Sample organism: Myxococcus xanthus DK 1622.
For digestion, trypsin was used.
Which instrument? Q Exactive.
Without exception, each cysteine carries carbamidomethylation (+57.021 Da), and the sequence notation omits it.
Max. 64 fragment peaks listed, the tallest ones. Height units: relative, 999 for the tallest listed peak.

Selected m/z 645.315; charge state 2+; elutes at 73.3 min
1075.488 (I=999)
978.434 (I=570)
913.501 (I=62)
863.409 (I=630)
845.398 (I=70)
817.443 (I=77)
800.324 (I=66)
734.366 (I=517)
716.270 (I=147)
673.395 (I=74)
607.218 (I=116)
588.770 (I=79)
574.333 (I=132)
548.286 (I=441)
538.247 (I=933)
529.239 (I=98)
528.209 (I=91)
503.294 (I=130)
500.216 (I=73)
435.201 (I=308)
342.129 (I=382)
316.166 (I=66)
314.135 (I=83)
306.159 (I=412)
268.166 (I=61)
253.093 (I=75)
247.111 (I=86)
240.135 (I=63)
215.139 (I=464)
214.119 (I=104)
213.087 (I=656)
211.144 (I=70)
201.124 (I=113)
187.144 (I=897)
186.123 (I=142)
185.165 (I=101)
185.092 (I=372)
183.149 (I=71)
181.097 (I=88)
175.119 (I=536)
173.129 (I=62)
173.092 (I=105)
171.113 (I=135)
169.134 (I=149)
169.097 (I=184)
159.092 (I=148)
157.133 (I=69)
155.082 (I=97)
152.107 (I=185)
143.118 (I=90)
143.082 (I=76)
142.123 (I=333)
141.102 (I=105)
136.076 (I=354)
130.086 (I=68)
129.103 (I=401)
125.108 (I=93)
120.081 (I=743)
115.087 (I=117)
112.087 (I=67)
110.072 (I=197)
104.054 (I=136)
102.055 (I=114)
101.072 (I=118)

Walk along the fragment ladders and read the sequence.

The precursor ion at m/z 645.315 carries charge 2+, so its neutral mass is 1288.615 Da.

y series, read from the C-terminus, beginning at water plus a proton (19.018):
y1 175.119: +156.101 = R
y2 306.159: +131.040 = M
y3 435.201: +129.042 = E
y4 548.286: +113.085 = L/I
y5 734.366: +186.080 = W
y6 863.409: +129.043 = E
y7 978.434: +115.025 = D
y8 1075.488: +97.054 = P
Delta mass, final y ion to intact peptide (MH+): 214.13 = possibly L/I + T

Putting the steps together: [gap 214.13]PDEWLEMR. This is not a full sequence. Any L could be I.

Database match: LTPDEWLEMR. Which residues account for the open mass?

LT accounts for the 214.13 gap (calc. 214.132).
Calculated mass 1288.612 Da; observed 1288.615 Da.

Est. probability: 0.99
Labelled peaks: 102.055 is imm. E, 104.054 is imm. M, 112.087 is imm. R-NH3, 159.092 is imm. W, 175.119 is y1+, 185.092 is internal PD-CO, 187.144 is a2+, 213.087 is internal PD, 215.139 is b2+, 306.159 is y2+, 314.135 is internal TPD, 342.129 is internal PDE, 435.201 is y3+, 528.209 is internal PDEW, 529.239 is y8-H2O++, 538.247 is y8++, 548.286 is y4+, 588.770 is y9++, 734.366 is y5+, 845.398 is y6-H2O+, 863.409 is y6+, 978.434 is y7+, 1075.488 is y8+